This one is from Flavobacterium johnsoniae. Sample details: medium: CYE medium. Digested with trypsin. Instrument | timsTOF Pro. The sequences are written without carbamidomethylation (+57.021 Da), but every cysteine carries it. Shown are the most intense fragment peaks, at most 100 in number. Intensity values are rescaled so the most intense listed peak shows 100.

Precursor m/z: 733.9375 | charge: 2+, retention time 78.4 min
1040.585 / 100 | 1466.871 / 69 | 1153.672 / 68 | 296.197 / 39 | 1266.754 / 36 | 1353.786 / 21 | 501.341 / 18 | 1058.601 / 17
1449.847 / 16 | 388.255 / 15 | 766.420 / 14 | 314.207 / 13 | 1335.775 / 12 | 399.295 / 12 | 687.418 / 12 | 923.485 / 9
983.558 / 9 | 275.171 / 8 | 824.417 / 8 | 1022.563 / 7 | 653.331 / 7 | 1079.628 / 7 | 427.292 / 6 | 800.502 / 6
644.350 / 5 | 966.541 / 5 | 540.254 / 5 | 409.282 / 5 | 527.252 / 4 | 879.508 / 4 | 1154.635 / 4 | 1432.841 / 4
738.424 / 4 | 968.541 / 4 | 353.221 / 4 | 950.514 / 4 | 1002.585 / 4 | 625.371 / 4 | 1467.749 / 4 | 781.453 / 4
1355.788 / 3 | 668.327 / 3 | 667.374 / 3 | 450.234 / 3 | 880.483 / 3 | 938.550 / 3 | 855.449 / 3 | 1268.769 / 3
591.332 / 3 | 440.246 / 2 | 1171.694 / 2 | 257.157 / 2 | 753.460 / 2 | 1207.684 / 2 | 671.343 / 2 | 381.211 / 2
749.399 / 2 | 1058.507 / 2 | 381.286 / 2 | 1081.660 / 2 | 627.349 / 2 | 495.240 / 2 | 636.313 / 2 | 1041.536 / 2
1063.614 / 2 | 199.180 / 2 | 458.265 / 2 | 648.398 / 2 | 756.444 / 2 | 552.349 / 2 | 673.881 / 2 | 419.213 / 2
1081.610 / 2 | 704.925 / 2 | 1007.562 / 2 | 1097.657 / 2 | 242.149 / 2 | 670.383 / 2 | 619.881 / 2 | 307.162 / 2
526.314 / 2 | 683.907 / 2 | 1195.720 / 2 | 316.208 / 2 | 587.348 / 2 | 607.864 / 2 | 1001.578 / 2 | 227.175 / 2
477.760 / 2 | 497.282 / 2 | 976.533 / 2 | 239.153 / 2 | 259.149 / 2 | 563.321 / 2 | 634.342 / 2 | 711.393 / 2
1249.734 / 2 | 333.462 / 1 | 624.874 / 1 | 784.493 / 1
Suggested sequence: ISLIGS[Dehydrated]NLWIIQK (0.70)
Measured neutral mass: 1465.860 Da
Interpreted peaks: 275.171 is y2 +QK; 388.255 is y3 +I; 501.341 is y4 +I; 687.418 is y5 +W; 800.502 is y6 +L; 983.558 is y8 +S[Dehydrated]N; 1040.585 is y9 +G; 1153.672 is y10 +I; 1266.754 is y11 +L; 1353.786 is y12 +S; 314.207 is b3 +ISL; 427.292 is b4 +I; 667.374 is b7 +GS[Dehydrated]N; 966.541 is b9 +LW; 1079.628 is b10 +I; 1249.734 is y11-NH3; 624.874 is y11-H2O^2+; 625.371 is y11-NH3^2+; 1335.775 is y12-H2O; 296.197 is b3-H2O; 409.282 is b4-H2O; 399.295 is a4; 938.550 is a9; 1466.871 is precursor; 199.180 is int LI-CO; 227.175 is int LI; 242.149 is int IQ